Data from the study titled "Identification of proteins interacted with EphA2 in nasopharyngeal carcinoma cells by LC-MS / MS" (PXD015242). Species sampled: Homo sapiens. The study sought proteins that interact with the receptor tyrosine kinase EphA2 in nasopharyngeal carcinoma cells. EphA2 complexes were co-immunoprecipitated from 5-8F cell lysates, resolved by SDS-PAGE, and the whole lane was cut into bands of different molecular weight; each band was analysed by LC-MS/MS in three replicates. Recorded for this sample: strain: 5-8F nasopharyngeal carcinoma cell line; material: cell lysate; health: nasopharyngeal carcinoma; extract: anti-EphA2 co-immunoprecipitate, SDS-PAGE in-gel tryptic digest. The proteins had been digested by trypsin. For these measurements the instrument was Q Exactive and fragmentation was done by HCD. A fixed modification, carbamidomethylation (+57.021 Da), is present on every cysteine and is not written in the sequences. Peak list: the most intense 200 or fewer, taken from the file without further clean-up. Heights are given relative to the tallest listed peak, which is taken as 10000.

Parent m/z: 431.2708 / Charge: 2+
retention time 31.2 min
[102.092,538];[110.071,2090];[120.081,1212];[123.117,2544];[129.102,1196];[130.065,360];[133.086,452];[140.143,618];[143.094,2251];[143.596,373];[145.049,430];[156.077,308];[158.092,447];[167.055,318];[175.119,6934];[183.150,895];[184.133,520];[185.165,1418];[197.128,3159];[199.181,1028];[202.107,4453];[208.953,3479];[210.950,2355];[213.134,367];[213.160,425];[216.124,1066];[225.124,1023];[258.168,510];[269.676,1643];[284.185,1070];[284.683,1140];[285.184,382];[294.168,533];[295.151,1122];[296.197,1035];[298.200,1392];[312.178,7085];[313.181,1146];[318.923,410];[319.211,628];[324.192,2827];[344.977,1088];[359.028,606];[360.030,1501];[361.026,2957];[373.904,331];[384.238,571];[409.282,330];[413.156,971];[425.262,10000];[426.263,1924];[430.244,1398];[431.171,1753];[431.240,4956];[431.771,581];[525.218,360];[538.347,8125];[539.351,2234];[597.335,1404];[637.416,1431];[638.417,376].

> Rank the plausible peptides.
[Gln->pyro-Glu]-QLVLLHR [0.99]

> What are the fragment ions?
imm(H) = 110.07, y1-17 = 158.09, y1 = 175.12, int. LV-28 = 185.17, a2 = 197.13, int. LV = 213.16, b2 = 225.12, y4^2+ = 269.68, y2-18 = 294.17, y2-17 = 295.15, a3 = 296.20, y2 = 312.18, y2 13C = 313.18, y5^2+ = 319.21, b3 = 324.19, y3 = 425.26, y3 13C = 426.26, y4 = 538.35, y4 13C = 539.35, y5 = 637.42, y5 13C = 638.42

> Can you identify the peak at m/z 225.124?
The identity of the m/z 225.124 peak is b2: the first 2 residues (QL), charge 1+.

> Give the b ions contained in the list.
b2 and b3.

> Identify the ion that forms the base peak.
The peak at m/z 425.262 is the ion y3, which here means the last 3 residues (LHR), charge 1+.

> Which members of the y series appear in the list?
y1, y2, y3, y4 and y5.